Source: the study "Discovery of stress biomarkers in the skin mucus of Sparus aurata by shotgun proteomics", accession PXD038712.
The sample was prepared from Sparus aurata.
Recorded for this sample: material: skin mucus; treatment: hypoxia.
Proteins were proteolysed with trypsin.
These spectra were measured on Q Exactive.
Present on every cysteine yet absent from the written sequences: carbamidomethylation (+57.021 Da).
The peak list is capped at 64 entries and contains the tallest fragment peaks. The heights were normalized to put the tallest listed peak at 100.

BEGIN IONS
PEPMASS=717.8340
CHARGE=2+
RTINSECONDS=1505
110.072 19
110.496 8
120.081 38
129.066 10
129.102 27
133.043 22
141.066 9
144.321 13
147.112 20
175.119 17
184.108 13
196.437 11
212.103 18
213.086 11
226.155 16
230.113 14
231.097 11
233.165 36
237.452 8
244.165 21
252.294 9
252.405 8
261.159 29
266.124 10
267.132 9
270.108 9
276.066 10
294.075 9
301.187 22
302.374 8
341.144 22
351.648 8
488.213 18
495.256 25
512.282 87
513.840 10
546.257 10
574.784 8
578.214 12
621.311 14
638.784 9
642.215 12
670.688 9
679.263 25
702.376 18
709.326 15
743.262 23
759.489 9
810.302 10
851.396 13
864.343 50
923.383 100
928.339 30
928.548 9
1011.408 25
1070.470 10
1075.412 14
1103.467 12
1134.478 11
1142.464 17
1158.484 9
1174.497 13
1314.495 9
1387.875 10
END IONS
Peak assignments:
m/z 147.112: y(1) +K
m/z 244.165: y(2) +P
m/z 301.187: y(3) +G
m/z 512.282: y(5) +PN
m/z 1103.467: y(9)
m/z 1174.497: y(10) +A
m/z 261.159: b(2) +LF
m/z 923.383: b(7)
m/z 1134.478: b(9) +PN
m/z 129.102: y(1)-H2O
m/z 226.155: y(2)-H2O
m/z 495.256: y(5)-NH3
m/z 233.165: a(2)
m/z 120.081: imm F
m/z 133.043: imm C(cam)
Best hit: LFACCRDPNGPK
Probability: 98%
Elemental formula: C60H95N19O18S2
Calculated mass: 1433.6544 Da
Mass error: -0.7 ppm
Cleavages seen: 6 of 11
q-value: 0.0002
Order not fixed by the main ion series: L1-F2, C4-D7, P8-N9
Looks chimeric with: AGTEFGQTCCM[Oxidation]R (2+, m/z 717.28): b(2) 129.066, y(1) 175.119, b(3) 230.113, y(4) 642.215, y(5) 743.262, y(7) 928.339, y(8) 1075.412